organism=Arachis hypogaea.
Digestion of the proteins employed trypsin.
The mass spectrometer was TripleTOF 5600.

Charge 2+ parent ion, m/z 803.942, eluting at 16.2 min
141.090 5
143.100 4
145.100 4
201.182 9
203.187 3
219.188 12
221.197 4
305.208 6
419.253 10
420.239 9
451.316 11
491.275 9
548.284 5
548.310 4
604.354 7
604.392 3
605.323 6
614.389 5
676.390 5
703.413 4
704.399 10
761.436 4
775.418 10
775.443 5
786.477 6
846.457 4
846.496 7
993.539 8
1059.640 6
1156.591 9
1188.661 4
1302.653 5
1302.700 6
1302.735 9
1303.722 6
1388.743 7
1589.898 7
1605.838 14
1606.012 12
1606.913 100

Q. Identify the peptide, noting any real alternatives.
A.
#1 (+304.21)-NEGVAAFYK(+304.21), 99%

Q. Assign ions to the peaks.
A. {"y1": 451.316, "y2": 614.389, "y3": 761.436, "y8": 1188.661, "b1": 419.253, "b3": 605.323, "b4": 704.399, "b5": 775.418, "b6": 846.457, "b7": 993.539, "b8": 1156.591, "a4": 676.390}

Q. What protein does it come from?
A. Mitochondrial dicarboxylate/tricarboxylate transporter DTC (Ahy_B10g106520, A0A444XBQ4), residues 63 to 71; the same sequence is also encoded elsewhere (other genes: 1).

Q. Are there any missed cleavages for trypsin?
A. Zero missed sites.

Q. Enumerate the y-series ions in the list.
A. y1, y2, y3 and y8.

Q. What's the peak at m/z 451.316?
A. It is y1 at m/z 451.316: the last residue (K), charge 1+.